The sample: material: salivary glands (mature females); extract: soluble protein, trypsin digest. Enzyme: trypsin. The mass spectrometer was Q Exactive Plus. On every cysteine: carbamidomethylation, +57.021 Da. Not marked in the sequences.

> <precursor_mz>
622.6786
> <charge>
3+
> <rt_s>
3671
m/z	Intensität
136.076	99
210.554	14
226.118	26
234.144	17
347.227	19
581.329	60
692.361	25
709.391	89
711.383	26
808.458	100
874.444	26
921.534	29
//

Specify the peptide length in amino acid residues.
A total of 17 residues.

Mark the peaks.
234.144,y2
347.227,y3
581.329,y5
709.391,y6
808.458,y7
921.534,y8
226.118,b3
711.383,b7
874.444,b8
692.361,y6-17
136.076,Y immonium

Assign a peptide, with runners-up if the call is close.
GPAIMLQYALVQYALSK, 0.99

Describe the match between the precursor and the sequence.
That is an error of +1.0 ppm, since the calculated m/z is 622.6780.

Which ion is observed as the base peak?
m/z: 808.458 | Ion: y7 | Description: the last 7 residues (VQYALSK), charge 1+

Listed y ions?
y2, y3, y5, y6, y7 and y8.